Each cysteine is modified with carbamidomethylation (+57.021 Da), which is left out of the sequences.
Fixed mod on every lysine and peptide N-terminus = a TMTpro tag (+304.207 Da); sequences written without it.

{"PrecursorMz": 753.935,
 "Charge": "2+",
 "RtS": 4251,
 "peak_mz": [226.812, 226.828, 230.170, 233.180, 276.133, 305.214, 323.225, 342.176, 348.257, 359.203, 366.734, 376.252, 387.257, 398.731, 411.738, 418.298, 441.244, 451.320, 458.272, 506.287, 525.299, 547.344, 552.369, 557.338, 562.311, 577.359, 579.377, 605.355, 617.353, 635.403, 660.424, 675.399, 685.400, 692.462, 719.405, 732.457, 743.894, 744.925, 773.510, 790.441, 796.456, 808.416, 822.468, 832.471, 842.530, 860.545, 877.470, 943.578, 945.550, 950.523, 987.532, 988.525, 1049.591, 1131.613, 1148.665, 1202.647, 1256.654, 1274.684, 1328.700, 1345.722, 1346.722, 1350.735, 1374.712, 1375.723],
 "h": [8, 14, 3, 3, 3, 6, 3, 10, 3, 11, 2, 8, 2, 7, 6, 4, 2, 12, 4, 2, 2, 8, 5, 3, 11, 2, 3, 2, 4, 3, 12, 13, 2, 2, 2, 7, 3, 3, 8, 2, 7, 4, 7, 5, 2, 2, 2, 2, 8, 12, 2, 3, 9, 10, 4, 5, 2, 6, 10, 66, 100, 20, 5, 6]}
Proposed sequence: AGEIFQVVPSR
Reliability: very high
Theoretical neutral mass: 1505.8527 Da
Bond coverage: 7 of 10
Order taken from the database: G2-E3, P9-R11
Peak labels:
m/z 305.214: intact tag
m/z 342.176: y3-NH3+
m/z 348.257: a1+
m/z 359.203: y3+
m/z 376.252: b1+
m/z 441.244: y4-NH3+
m/z 458.272: y4+
m/z 557.338: y5+
m/z 562.311: b3+
m/z 675.399: b4+
m/z 685.400: y6+
m/z 744.925: parent-H2O++
m/z 822.468: b5+
m/z 832.471: y7+
m/z 945.550: y8+
m/z 950.523: b6+
m/z 1049.591: b7+
m/z 1131.613: y10+
m/z 1148.665: b8+

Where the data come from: Digestion was done with trypsin. The instrument in this experiment was Orbitrap Fusion Lumos.